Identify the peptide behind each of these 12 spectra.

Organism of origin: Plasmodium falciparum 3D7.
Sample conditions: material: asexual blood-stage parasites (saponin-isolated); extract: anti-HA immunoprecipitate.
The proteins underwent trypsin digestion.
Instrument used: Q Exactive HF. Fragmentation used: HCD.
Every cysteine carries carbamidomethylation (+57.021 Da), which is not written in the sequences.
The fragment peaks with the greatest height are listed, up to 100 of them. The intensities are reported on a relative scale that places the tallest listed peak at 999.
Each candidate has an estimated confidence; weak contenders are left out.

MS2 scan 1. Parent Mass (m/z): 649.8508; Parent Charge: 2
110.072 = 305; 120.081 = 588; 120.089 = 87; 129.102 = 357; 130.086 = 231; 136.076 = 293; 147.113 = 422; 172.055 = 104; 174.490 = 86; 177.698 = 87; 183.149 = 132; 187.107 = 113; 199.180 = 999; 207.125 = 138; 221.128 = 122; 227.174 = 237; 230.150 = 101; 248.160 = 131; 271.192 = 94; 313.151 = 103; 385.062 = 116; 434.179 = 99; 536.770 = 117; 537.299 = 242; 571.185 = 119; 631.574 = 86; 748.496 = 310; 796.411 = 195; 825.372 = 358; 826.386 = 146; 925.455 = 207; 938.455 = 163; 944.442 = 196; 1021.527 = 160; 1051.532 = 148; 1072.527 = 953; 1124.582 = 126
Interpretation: IIFEANDILTK and a sodium ion in place of a proton (+21.982 Da), position not fixed by the fragments
Confidence in the match: good, 90%
Alternatives: nothing close
Annotation: 120.081 (Imm-F) | 129.102 (y1-18) | 130.086 (y1-17) | 147.113 (y1) | 199.180 (a2) | 227.174 (b2) | 230.150 (y2-18) | 248.160 (y2) | 536.770 (y9^2) | 796.411 (y7) | 825.372 (b7) | 925.455 (y8) | 938.455 (b8) | 1051.532 (b9) | 1072.527 (y9)

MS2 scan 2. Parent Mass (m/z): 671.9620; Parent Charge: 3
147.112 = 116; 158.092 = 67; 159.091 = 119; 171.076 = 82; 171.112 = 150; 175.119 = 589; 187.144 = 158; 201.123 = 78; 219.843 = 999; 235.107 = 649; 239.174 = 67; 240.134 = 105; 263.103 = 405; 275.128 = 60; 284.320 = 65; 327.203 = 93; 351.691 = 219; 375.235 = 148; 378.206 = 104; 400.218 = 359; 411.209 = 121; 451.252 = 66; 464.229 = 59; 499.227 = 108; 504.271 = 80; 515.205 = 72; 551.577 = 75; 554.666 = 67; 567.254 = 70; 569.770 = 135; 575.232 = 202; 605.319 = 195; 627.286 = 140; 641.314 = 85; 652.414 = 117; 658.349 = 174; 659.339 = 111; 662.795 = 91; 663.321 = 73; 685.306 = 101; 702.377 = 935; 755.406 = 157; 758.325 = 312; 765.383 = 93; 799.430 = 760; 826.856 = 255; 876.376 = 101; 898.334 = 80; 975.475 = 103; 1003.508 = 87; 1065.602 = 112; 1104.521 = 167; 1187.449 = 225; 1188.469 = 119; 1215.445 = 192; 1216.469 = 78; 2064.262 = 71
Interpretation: DFVHFDDTSEPPTETVR and a sodium ion in place of a proton (+21.982 Da), position not fixed by the fragments
Confidence in the match: good, 90%
Alternatives: nothing close
Annotation: 158.092 (y1-17) | 175.119 (y1) | 201.123 (int(TV)) | 235.107 (a2) | 263.103 (b2) | 351.691 (y6^2) | 375.235 (y3) | 400.218 (y7^2) | 499.227 (b4) | 504.271 (y4) | 551.577 (y14^3) | 569.770 (y10^2) | 605.319 (y5) | 627.286 (y11^2) | 702.377 (y6) | 758.325 (y13^2) | 799.430 (y7) | 826.856 (y14^2) | 1215.445 (b10)

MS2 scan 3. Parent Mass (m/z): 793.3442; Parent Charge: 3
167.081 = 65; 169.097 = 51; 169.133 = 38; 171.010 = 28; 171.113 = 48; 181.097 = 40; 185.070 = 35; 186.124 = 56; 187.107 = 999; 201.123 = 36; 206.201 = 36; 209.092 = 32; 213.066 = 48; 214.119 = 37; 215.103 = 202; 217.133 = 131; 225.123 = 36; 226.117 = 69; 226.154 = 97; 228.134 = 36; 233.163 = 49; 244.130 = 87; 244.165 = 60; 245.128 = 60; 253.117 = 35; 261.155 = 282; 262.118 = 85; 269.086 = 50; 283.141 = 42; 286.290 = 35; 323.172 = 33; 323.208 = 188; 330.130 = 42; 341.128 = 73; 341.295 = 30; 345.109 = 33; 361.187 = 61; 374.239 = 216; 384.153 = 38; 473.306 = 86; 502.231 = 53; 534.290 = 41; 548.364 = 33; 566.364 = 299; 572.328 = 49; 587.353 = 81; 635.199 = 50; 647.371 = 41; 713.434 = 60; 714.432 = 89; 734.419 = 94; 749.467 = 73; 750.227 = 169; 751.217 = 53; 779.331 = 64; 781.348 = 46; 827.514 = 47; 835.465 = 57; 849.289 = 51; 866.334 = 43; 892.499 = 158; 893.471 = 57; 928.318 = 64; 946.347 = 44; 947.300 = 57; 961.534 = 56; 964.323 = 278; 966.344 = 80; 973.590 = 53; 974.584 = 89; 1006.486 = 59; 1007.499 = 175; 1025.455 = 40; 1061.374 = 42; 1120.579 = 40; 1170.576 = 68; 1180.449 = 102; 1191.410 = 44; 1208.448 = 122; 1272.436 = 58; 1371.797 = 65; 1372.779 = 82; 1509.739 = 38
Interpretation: DVDDNGPNDPFYDGTFNVLNK with a sodium ion in place of a proton (+21.982 Da); the site is not settled
Confidence in the match: good, 90%
Alternatives: nothing close
Annotation: 186.124 (int(NV-28)) | 187.107 (a2) | 214.119 (int(NV)) | 215.103 (b2) | 217.133 (int(PF-28)) | 228.134 (int(LN)) | 244.130 (y2-17) | 245.128 (int(PF)) | 261.155 (y2) | 262.118 (int(FN)) | 330.130 (b3) | 361.187 (int(FNV)) | 374.239 (y3) | 384.153 (int(GPND)) | 473.306 (y4) | 587.353 (y5) | 734.419 (y6) | 835.465 (y7) | 849.289 (b8) | 947.300 (b9-17) | 964.323 (b9) | 1061.374 (b10) | 1170.576 (y10) | 1180.449 (a11) | 1191.410 (b11-17) | 1208.448 (b11)

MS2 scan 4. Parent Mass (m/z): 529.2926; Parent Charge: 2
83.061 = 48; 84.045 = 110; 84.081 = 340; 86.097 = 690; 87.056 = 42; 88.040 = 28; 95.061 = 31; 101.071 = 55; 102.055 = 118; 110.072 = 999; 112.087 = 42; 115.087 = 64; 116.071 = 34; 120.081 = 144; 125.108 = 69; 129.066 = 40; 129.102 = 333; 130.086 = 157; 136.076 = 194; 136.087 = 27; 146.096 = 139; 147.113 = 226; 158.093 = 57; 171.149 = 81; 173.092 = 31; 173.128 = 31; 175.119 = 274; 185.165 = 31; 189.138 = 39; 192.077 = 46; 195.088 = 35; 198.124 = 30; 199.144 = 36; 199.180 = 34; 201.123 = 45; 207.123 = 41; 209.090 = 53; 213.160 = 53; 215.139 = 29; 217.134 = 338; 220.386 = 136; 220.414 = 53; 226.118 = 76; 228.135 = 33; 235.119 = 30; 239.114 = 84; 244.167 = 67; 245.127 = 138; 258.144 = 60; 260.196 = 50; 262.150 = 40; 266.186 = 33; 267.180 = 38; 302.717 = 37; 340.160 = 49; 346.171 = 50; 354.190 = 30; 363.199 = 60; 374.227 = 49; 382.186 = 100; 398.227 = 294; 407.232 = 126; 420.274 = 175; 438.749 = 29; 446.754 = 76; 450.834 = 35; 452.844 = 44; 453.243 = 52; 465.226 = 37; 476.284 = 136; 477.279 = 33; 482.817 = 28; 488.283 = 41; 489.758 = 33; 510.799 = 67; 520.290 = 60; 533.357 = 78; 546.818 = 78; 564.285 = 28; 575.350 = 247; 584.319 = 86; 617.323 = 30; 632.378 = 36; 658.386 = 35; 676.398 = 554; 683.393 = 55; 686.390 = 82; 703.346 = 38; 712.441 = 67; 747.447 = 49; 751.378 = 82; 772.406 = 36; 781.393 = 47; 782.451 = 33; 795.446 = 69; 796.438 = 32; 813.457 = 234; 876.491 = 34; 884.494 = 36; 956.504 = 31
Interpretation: [+26.0157]-FAHTVITSR
Confidence in the match: good, 90%
Alternatives: nothing close
Annotation: 86.097 (Imm-L/I) | 110.072 (Imm-H) | 112.087 (Imm-R-17) | 120.081 (Imm-F) | 146.096 (a1) | 158.093 (y1-17) | 173.128 (int(TV-28)) | 175.119 (y1) | 185.165 (int(VI-28)) | 201.123 (int(TV)) | 213.160 (int(VI)) | 215.139 (int(IT)) | 217.134 (a2) | 239.114 (int(HT)) | 245.127 (b2) | 262.150 (y2) | 346.171 (y3-17) | 354.190 (a3) | 363.199 (y3) | 382.186 (b3) | 398.227 (y7-18^2) | 407.232 (y7^2) | 465.226 (b4-18) | 476.284 (y4) | 520.290 (parent-18^2) | 575.350 (y5) | 658.386 (y6-18) | 676.398 (y6) | 795.446 (y7-18) | 796.438 (b7) | 813.457 (y7) | 884.494 (y8)

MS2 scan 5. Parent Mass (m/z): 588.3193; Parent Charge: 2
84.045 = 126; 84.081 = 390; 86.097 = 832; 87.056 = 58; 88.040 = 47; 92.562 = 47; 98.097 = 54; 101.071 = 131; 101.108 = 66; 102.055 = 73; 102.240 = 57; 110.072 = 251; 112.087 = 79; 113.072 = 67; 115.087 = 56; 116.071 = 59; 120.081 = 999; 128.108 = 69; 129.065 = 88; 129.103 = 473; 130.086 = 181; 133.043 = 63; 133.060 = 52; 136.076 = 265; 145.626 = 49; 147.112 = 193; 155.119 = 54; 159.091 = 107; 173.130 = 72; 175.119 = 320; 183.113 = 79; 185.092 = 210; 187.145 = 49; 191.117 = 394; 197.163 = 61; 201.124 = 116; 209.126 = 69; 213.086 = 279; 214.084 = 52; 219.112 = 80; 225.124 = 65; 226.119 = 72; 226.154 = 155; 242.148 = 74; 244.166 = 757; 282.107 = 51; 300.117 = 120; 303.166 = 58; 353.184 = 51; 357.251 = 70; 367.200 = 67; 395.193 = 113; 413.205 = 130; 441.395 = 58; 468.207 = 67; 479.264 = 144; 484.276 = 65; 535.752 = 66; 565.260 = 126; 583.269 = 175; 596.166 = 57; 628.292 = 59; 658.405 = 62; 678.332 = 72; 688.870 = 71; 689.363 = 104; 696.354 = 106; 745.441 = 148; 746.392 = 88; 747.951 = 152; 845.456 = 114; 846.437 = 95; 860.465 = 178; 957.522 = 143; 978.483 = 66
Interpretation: FAPDSLSTIPK
Confidence in the match: firm, 99%
Alternatives: nothing close
Annotation: 84.081 (Imm-K-17) | 86.097 (Imm-L/I) | 88.040 (Imm-D) | 101.108 (Imm-K) | 120.081 (Imm-F) | 129.103 (y1-18) | 130.086 (y1-17) | 147.112 (y1) | 191.117 (a2) | 219.112 (b2) | 226.154 (y2-18) | 244.166 (y2) | 282.107 (int(PDS-18)) | 300.117 (int(PDS)) | 357.251 (y3) | 413.205 (int(PDSL)) | 479.264 (y9^2) | 658.405 (y6) | 745.441 (y7) | 860.465 (y8) | 957.522 (y9)

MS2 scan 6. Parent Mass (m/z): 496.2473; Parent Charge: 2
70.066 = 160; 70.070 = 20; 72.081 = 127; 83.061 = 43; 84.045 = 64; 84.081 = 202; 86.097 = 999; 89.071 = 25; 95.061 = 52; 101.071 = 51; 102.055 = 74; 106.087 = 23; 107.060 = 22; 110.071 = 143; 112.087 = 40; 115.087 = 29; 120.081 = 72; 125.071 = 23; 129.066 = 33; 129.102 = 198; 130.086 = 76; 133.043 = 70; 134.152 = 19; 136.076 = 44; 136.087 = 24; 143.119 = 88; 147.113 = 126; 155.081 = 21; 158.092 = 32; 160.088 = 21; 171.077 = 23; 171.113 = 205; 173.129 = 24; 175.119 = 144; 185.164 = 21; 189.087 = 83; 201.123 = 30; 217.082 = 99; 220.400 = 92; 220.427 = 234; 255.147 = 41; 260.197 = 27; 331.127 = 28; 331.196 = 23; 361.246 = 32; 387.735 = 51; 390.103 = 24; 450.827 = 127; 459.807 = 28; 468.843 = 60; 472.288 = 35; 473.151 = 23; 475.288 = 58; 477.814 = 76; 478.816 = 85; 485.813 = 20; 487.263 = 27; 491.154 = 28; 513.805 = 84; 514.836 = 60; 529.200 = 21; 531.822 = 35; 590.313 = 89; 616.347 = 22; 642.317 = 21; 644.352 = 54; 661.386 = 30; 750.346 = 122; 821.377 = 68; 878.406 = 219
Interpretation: LGACN[+0.9840]NTLK
Confidence in the match: good, 95%
Alternatives: nothing close
Annotation: 84.081 (Imm-K-17) | 86.097 (Imm-L/I) | 129.102 (y1-18) | 130.086 (y1-17) | 133.043 (Imm-C(cam)) | 143.119 (a2) | 147.113 (y1) | 171.113 (b2) | 260.197 (y2) | 331.127 (int(N[+0.9840]NT)) | 361.246 (y3) | 475.288 (y4) | 491.154 (int(CN[+0.9840]NT)) | 590.313 (y5) | 750.346 (y6) | 821.377 (y7) | 878.406 (y8)

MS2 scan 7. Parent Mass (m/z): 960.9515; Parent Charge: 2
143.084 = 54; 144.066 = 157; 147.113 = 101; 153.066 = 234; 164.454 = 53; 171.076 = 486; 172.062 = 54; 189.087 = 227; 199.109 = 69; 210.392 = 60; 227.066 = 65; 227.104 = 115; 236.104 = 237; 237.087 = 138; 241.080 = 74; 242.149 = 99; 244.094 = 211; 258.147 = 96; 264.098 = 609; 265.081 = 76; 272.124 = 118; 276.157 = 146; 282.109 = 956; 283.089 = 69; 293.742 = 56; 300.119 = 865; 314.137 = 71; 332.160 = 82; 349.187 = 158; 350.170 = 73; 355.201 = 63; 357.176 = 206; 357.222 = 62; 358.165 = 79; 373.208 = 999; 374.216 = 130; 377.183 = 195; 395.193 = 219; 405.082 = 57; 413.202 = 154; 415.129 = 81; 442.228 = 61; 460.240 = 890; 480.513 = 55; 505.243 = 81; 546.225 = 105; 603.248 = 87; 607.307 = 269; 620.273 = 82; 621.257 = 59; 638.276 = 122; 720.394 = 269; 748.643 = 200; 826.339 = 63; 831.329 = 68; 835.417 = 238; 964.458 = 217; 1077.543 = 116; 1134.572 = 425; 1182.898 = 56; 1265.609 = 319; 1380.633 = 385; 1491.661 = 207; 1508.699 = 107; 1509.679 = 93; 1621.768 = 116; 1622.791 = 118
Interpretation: [+42.0106]-EQLQDMGLEDLFSPEK
Confidence in the match: good, 85%
Alternatives: other - speculative, 15%
Annotation: 144.066 (a1) | 147.113 (y1) | 172.062 (b1) | 199.109 (int(PE-28)) | 227.104 (int(PE)) | 242.149 (int(QL)) | 244.094 (int(QD)) | 258.147 (y2-18) | 272.124 (a2) | 276.157 (y2) | 282.109 (b2-18) | 283.089 (b2-17) | 300.119 (b2) | 314.137 (int(SPE)) | 332.160 (int(FSP)) | 355.201 (y3-18) | 357.176 (int(LQD)) | 373.208 (y3) | 395.193 (b3-18) | 413.202 (b3) | 442.228 (y4-18) | 460.240 (y4) | 607.307 (y5) | 638.276 (b5-18) | 720.394 (y6) | 826.339 (b7-18) | 835.417 (y7) | 964.458 (y8) | 1077.543 (y9) | 1134.572 (y10) | 1265.609 (y11) | 1380.633 (y12) | 1491.661 (y13-17) | 1508.699 (y13) | 1621.768 (y14)

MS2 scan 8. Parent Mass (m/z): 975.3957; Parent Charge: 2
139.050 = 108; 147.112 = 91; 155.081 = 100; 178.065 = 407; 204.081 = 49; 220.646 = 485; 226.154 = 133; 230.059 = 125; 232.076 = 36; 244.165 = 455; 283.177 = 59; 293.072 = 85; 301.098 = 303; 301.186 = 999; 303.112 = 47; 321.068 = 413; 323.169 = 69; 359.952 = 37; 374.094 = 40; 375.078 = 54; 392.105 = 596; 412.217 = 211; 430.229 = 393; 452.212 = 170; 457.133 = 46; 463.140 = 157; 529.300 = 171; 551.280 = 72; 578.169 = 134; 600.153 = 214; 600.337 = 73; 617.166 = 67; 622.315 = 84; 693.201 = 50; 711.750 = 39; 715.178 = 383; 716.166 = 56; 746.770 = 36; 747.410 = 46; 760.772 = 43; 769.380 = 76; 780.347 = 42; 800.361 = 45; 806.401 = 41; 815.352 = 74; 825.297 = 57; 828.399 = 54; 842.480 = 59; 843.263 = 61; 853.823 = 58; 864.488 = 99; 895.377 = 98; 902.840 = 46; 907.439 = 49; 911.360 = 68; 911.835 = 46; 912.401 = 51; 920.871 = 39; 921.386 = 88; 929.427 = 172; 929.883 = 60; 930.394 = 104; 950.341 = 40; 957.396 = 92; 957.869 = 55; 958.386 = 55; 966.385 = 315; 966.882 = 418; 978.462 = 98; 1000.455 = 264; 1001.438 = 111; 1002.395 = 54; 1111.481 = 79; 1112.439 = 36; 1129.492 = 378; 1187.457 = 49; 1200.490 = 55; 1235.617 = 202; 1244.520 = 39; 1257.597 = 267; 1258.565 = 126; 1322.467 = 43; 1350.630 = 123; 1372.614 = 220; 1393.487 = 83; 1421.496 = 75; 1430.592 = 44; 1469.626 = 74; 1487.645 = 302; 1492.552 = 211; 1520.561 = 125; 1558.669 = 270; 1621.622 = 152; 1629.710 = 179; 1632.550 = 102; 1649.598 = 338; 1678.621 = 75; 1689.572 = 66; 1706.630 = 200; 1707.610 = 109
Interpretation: CCAADDKEACFAVEGPK plus a sodium ion in place of a proton (+21.982 Da), site not determined
Confidence in the match: good, 90%
Alternatives: nothing close
Annotation: 147.112 (y1) | 155.081 (int(GP)) | 204.081 (int(CA-28)) | 226.154 (y2-18) | 232.076 (int(CA)) | 244.165 (y2) | 283.177 (y3-18) | 293.072 (a2) | 301.186 (y3) | 303.112 (int(CAA)) | 321.068 (b2) | 374.094 (b3-18) | 392.105 (b3) | 412.217 (y4-18) | 430.229 (y4) | 463.140 (b4) | 529.300 (y5) | 578.169 (b5) | 600.337 (y6) | 693.201 (b6) | 747.410 (y7) | 760.772 (b13^2) | 815.352 (y15^2) | 825.297 (b14^2) | 853.823 (b15^2) | 895.377 (y16^2) | 907.439 (y8) | 966.385 (parent-18^2) | 966.882 (parent-17^2) | 978.462 (y9) | 1111.481 (y10-18) | 1129.492 (y10) | 1257.597 (y11) | 1372.614 (y12) | 1393.487 (a12) | 1421.496 (b12) | 1469.626 (y13-18) | 1487.645 (y13) | 1492.552 (a13) | 1520.561 (b13) | 1558.669 (y14) | 1629.710 (y15) | 1632.550 (b14-17) | 1649.598 (b14) | 1678.621 (a15) | 1689.572 (b15-17) | 1706.630 (b15)

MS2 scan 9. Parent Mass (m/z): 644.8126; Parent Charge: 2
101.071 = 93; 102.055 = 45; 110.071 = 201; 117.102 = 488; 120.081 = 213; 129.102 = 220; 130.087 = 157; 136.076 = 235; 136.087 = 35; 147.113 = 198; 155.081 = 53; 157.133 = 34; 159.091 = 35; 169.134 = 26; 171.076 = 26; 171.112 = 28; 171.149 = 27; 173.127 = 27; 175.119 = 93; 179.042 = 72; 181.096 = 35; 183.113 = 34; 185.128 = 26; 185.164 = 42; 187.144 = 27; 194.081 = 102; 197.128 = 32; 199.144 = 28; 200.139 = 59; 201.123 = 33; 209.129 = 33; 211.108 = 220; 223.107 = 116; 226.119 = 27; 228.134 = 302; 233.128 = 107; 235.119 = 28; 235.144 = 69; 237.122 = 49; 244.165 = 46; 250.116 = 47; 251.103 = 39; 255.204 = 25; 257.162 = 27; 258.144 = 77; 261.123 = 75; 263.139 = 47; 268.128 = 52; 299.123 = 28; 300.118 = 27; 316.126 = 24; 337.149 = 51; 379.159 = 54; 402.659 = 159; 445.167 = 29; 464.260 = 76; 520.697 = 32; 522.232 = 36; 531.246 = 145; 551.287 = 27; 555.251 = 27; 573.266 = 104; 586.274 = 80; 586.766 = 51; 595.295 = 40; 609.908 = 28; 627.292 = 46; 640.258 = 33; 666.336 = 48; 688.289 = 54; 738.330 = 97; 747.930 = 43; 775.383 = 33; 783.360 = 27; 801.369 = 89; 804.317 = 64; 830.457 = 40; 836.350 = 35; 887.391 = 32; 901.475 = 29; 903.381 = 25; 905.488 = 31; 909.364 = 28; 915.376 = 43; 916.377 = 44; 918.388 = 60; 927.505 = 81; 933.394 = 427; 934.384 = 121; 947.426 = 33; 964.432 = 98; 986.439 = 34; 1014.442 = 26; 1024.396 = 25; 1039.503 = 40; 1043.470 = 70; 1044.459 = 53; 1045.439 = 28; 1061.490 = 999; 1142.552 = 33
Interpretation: VQPYLDEFQK + a sodium ion in place of a proton (+21.982 Da) (site open)
Confidence in the match: good, 90%
Alternatives: nothing close
Annotation: 101.071 (Imm-Q) | 102.055 (Imm-E) | 120.081 (Imm-F) | 129.102 (y1-18) | 130.087 (y1-17) | 136.076 (Imm-Y) | 147.113 (y1) | 200.139 (a2) | 211.108 (b2-17) | 226.119 (int(QP)) | 228.134 (b2) | 233.128 (int(PY-28)) | 258.144 (y2-17) | 261.123 (int(PY)) | 531.246 (y8^2) | 551.287 (y4) | 586.274 (y9-18^2) | 586.766 (y9-17^2) | 640.258 (int(PYLD[+21.9819]E)) | 688.289 (y5) | 738.330 (b6) | 783.360 (y6-18) | 801.369 (y6) | 947.426 (y7-17) | 964.432 (y7) | 1014.442 (b8) | 1043.470 (y8-18) | 1044.459 (y8-17) | 1061.490 (y8)

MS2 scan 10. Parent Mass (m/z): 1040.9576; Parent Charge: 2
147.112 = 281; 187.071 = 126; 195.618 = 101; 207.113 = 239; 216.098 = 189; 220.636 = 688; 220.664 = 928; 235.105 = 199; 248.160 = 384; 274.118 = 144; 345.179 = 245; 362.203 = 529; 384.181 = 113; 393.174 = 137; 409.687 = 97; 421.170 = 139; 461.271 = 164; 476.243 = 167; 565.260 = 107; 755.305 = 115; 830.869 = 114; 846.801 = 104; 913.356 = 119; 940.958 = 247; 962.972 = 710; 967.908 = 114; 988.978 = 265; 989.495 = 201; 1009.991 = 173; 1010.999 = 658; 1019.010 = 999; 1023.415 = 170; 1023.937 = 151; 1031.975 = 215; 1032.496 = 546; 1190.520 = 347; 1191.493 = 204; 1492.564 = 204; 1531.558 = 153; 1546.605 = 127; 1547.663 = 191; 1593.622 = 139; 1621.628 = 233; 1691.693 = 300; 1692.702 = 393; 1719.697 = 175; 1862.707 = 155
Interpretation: FSGELNNEGCFSQQVNTK, carrying a sodium ion in place of a proton (+21.982 Da) at an undetermined site
Confidence in the match: good, 90%
Alternatives: nothing close
Annotation: 147.112 (y1) | 207.113 (a2) | 235.105 (b2) | 248.160 (y2) | 274.118 (b3-18) | 345.179 (y3-17) | 362.203 (y3) | 393.174 (a4) | 421.170 (b4) | 461.271 (y4) | 830.869 (y14^2) | 913.356 (b8) | 1492.564 (b13) | 1547.663 (y13) | 1691.693 (a15) | 1692.702 (a15 13C) | 1719.697 (b15)

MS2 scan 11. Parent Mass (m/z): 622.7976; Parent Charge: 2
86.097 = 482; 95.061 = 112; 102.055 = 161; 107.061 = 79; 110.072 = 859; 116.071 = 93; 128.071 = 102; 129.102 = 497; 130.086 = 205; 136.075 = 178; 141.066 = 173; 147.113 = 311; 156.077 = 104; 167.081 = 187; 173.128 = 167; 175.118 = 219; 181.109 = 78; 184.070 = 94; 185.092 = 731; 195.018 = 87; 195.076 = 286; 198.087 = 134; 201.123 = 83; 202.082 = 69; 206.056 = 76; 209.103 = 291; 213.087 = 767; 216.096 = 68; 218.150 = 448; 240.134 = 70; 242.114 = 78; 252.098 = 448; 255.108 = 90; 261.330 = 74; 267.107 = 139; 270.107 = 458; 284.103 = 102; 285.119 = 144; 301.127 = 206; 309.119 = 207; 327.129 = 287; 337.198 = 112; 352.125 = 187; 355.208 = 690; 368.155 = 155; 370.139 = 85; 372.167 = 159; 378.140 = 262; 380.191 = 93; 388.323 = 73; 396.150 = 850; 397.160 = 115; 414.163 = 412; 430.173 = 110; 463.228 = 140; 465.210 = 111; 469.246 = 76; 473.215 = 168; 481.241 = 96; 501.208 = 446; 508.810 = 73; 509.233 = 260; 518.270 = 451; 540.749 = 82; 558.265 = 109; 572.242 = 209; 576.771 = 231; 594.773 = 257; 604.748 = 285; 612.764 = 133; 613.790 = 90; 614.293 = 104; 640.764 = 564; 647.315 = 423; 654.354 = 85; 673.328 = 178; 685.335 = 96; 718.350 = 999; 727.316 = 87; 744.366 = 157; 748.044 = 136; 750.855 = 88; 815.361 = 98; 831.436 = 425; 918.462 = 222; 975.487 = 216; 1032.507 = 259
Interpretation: [+26.0157]-EGGGSLAEYHAK
Confidence in the match: good, 85%
Alternatives: other - speculative, 15%
Annotation: 86.097 (Imm-L/I) | 102.055 (Imm-E) | 110.072 (Imm-H) | 128.071 (a1) | 129.102 (y1-18) | 130.086 (y1-17) | 136.075 (Imm-Y) | 147.113 (y1) | 181.109 (int(HA-28)) | 184.070 (int(GGS-18)) | 185.092 (a2) | 195.076 (b2-18) | 201.123 (y2-17) | 202.082 (int(GGS)) | 209.103 (int(HA)) | 213.087 (b2) | 218.150 (y2) | 242.114 (a3) | 252.098 (b3-18) | 270.107 (b3) | 301.127 (int(YH)) | 309.119 (b4-18) | 327.129 (b4) | 337.198 (y3-18) | 355.208 (y3) | 372.167 (int(YHA)) | 396.150 (b5-18) | 414.163 (b5) | 430.173 (int(EYH)) | 501.208 (int(AEYH)) | 509.233 (b6-18) | 518.270 (y4) | 613.790 (parent-18^2) | 614.293 (parent-18^2 13C) | 647.315 (y5) | 718.350 (y6) | 831.436 (y7) | 918.462 (y8) | 975.487 (y9) | 1032.507 (y10)

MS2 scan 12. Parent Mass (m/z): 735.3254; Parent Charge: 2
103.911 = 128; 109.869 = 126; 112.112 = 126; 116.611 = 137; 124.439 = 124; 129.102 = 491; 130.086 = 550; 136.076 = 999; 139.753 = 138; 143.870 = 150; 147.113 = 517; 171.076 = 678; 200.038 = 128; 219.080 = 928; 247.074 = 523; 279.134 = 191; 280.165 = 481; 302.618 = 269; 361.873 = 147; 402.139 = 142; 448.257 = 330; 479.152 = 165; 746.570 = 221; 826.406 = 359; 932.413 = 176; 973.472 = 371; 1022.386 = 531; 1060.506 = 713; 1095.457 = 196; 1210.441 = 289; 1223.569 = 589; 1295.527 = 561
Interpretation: DMYSFLQDMGLK plus a sodium ion in place of a proton (+21.982 Da), site not determined
Confidence in the match: good, 90%
Alternatives: nothing close
Annotation: 129.102 (y1-18) | 130.086 (y1-17) | 136.076 (Imm-Y) | 147.113 (y1) | 219.080 (a2) | 247.074 (b2) | 448.257 (y4) | 479.152 (b4-18) | 826.406 (y7) | 973.472 (y8) | 1022.386 (b8) | 1060.506 (y9) | 1210.441 (b10) | 1223.569 (y10)